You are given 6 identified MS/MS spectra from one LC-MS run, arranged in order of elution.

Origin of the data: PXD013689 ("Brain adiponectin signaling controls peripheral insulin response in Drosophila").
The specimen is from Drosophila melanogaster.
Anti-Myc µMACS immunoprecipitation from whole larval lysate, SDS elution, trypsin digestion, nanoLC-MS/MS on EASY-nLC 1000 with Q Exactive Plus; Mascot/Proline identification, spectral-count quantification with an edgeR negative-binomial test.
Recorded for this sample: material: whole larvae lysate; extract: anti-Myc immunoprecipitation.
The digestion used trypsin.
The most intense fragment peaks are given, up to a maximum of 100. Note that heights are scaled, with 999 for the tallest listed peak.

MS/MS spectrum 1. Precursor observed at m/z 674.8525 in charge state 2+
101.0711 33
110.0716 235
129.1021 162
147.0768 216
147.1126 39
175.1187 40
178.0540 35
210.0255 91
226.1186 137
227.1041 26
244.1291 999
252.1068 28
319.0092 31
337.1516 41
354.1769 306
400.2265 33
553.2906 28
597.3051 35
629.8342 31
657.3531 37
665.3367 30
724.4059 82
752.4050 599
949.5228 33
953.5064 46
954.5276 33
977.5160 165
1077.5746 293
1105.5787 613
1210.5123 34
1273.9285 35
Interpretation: RPEQLQPQQPQ
Reliability: 90%
Modifications: none | Source protein: Piezo-type mechanosensitive ion channel component (Piezo, M9MSG8) | Precursor neutral mass: 1347.690 Da | Stretches of unproven order: R1-Q6, P7-Q8
Peak annotations:
101.0711	imm Q
147.0768	y1
226.1186	y2-H2O
227.1041	y2-NH3
244.1291	y2
354.1769	y3-H2O
553.2906	b9^2
597.3051	y5
724.4059	a6
752.4050	b6
949.5228	a8
977.5160	b8
1077.5746	a9
1105.5787	b9

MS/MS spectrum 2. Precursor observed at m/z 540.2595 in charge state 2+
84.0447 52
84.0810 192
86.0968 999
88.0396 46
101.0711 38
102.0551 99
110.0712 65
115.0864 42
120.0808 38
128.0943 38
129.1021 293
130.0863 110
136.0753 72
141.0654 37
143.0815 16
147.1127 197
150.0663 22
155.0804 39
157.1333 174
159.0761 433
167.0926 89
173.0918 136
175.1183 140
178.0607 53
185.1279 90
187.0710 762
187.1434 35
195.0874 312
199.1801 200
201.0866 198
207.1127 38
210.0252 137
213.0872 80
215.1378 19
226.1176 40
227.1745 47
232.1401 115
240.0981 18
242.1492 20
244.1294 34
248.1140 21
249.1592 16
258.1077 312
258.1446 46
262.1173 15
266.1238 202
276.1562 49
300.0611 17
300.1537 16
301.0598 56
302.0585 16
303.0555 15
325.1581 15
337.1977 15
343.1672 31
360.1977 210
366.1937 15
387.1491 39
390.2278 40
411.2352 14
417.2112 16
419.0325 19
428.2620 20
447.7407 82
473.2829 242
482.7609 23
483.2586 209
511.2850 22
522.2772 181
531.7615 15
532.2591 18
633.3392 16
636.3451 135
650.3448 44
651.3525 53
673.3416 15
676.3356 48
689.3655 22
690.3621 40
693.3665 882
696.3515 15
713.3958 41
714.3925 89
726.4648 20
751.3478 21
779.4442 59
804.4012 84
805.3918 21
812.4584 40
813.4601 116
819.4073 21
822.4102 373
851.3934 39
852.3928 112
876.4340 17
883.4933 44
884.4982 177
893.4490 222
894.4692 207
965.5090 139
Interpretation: DAAEGYIQGR
Reliability: 99%
Modifications: none | Source protein: Myosin heavy chain 95F (jar, Q01989) | Precursor neutral mass: 1078.504 Da | Stretches of unproven order: D1-A2
Peak annotations:
84.0447	imm E-H2O
86.0968	imm L/I
88.0396	a1
101.0711	imm Q
102.0551	imm E
115.0864	internal AA-CO
136.0753	imm Y
143.0815	internal AA
159.0761	a2
173.0918	internal AE-CO
175.1183	y1
187.0710	b2
201.0866	internal AE
232.1401	y2
240.0981	b3-H2O
242.1492	internal IQ
258.1077	b3
343.1672	y3-NH3
360.1977	y3
387.1491	b4
473.2829	y4
636.3451	y5
676.3356	y6-NH3
693.3665	y6
804.4012	y7-H2O
822.4102	y7
893.4490	y8

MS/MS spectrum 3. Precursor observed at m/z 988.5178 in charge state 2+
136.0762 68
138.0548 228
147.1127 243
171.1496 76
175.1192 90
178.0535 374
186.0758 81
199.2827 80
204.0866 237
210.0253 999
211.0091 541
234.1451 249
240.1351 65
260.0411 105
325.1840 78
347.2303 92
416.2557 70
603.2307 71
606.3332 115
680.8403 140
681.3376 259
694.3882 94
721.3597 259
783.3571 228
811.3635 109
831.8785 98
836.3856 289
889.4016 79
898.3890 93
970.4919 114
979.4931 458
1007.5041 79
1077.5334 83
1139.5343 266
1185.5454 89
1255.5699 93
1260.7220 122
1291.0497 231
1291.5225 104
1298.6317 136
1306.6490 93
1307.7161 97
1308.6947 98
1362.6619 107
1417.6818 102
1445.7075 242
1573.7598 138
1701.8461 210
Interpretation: LTQEEDARNQLFQQKK
Reliability: 90%
Modifications: none | Precursor neutral mass: 1975.021 Da | Stretches of unproven order: L1-D6, A7-Q10
Peak annotations:
147.1127	y1
325.1840	b3-H2O
979.4931	parent-H2O^2
1185.5454	b10
1260.7220	y10
1298.6317	b11
1445.7075	b12
1573.7598	b13
1701.8461	b14

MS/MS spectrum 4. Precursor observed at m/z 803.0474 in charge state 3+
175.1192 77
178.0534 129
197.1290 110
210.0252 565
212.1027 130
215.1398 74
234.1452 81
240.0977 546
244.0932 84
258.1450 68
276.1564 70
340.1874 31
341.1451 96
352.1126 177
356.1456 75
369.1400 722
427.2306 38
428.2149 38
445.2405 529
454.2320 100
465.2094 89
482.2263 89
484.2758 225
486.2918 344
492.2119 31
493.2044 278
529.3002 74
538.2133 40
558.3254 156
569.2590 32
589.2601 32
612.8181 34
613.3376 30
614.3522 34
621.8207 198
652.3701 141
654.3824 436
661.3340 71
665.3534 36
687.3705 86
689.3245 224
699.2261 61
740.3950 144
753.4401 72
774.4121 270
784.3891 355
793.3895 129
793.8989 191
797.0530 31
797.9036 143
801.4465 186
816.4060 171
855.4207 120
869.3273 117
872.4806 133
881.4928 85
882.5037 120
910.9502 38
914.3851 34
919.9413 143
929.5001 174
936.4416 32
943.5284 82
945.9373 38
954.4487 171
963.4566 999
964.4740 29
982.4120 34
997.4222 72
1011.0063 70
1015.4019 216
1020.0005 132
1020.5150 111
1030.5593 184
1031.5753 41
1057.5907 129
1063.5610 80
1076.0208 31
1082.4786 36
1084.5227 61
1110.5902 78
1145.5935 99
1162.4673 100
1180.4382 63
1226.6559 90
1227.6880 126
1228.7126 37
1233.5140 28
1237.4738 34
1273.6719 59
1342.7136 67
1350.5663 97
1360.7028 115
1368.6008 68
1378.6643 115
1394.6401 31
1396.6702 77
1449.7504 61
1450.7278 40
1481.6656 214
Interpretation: [Gln->pyro-Glu]-QQEISEDDHDGIKIEELPNSK
Reliability: 99%
Modifications: cyclisation to pyroglutamate on the N-terminus | Source protein: Protein smoothened (smo, P91682) | Precursor neutral mass: 2406.120 Da | Stretches of unproven order: Q1-Q2, P18-N19, S20-K21
Peak annotations:
212.1027	a2
234.1452	y2
240.0977	b2
340.1874	internal ELP
341.1451	a3
352.1126	b3-NH3
369.1400	b3
427.2306	y4-H2O
428.2149	y4-NH3
445.2405	y4
454.2320	a4
482.2263	b4
529.3002	y9^2
558.3254	y5
569.2590	b5
614.3522	y11^2
687.3705	y6
740.3950	y13^2
797.0530	parent-H2O^3
797.9036	y14^2
816.4060	y7
855.4207	y15^2
910.9502	y16-H2O^2
919.9413	y16^2
929.5001	y8
954.4487	y17-H2O^2
963.4566	y17^2
1011.0063	y18-H2O^2
1020.0005	y18^2
1057.5907	y9
1076.0208	y19-NH3^2
1084.5227	y19^2
1180.4382	b10
1227.6880	y11
1237.4738	b11
1342.7136	y12

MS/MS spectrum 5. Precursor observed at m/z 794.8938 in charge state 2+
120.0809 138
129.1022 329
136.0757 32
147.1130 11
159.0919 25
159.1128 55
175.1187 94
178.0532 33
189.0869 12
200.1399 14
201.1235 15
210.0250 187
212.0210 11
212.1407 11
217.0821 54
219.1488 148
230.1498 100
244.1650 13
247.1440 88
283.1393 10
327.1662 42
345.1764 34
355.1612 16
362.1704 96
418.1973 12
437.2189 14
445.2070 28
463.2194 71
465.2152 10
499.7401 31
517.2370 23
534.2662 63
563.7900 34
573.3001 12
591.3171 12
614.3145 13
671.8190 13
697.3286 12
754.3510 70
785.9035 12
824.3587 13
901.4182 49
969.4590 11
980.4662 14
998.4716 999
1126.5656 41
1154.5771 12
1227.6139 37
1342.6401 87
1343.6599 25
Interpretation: FVDTKPFGYPFDR
Reliability: 99%
Modifications: none | Source protein: Larval serum protein 1 gamma chain (Lsp1gamma, P11997) | Precursor neutral mass: 1587.773 Da | Stretches of unproven order: F1-V2, P10-D12
Peak annotations:
120.0809	imm F
136.0757	imm Y
175.1187	y1
189.0869	internal DT-CO
212.1407	internal TK-H2O
217.0821	internal DT
219.1488	a2
230.1498	internal TK
247.1440	b2
327.1662	internal DTK-H2O
345.1764	internal DTK
362.1704	b3
445.2070	b4-H2O
463.2194	b4
465.2152	internal PFGY
499.7401	y8^2
517.2370	y4-NH3
534.2662	y4
563.7900	y9^2
573.3001	b5-H2O
591.3171	b5
614.3145	y10^2
671.8190	y11^2
697.3286	y5
754.3510	y6
901.4182	y7
980.4662	y8-H2O
998.4716	y8
1126.5656	y9
1227.6139	y10
1342.6401	y11

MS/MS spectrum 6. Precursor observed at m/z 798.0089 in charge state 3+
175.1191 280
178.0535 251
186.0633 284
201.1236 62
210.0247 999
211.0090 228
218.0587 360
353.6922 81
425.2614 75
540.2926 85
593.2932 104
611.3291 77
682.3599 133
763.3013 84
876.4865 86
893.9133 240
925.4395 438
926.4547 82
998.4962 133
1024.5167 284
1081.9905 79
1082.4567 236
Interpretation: GC[Carbamidomethyl]IDC[Carbamidomethyl]PDC[Carbamidomethyl]YNLVQDAADLHR
Reliability: 90%
Modifications: carbamidomethylation on C2, carbamidomethylation on C5 and carbamidomethylation on C8 | Source protein: Laminin subunit gamma-1 (LanB2, P15215) | Precursor neutral mass: 2391.005 Da | Stretches of unproven order: G1-C2, I3-C5, P6-L11, Q13-D14, L18-H19
Peak annotations:
175.1191	y1
218.0587	b2
425.2614	y3
540.2926	y4
611.3291	y5
682.3599	y6
893.9133	y15^2
925.4395	y8
1024.5167	y9